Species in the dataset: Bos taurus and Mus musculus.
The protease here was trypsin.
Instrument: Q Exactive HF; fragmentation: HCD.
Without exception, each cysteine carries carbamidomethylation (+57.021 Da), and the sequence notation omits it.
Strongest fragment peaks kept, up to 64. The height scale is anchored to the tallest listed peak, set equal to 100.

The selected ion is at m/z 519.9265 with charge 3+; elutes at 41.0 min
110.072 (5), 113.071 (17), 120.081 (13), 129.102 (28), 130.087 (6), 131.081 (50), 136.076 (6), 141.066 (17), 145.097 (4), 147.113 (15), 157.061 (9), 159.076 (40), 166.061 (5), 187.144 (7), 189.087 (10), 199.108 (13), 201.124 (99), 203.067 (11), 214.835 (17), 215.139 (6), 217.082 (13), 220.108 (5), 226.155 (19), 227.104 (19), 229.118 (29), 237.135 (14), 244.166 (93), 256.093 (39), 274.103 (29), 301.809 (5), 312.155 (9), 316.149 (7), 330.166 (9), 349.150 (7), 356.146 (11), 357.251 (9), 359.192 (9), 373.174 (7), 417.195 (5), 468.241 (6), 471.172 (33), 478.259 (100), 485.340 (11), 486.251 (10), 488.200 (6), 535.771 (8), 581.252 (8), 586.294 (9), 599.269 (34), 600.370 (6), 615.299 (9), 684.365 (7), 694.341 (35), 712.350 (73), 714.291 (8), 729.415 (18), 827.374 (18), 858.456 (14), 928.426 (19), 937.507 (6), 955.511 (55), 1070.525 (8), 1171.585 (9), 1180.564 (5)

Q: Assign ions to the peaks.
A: 147.11 is y1; 244.17 is y2; 357.25 is y3; 485.34 is y4; 600.37 is y5; 729.42 is y6; 858.46 is y7; 955.51 is y8; 478.26 is y8^2; 535.77 is y9^2; 1171.59 is y10; 586.29 is y10^2; 159.08 is b2; 274.10 is b3; 129.10 is y1-H2O; 130.09 is y1-NH3; 226.16 is y2-H2O; 937.51 is y8-H2O; 141.07 is b2-H2O; 256.09 is b3-H2O; 131.08 is a2; 187.14 is internal IT-CO; 189.09 is internal TD-CO; 199.11 is internal PE-CO; 201.12 is internal DI-CO; 203.07 is internal SD; 215.14 is internal IT; 217.08 is internal TD; 227.10 is internal PE; 229.12 is internal DI; 312.16 is internal DIT-H2O; 316.15 is internal SDI; 330.17 is internal DIT; 356.15 is internal PEE; 373.17 is internal EDK; 417.20 is internal SDIT; 471.17 is internal DPEE; 599.27 is internal PEEDK; 712.35 is internal PEEDKI

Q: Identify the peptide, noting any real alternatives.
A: ASDITDPEEDKIPK
Probability: 0.99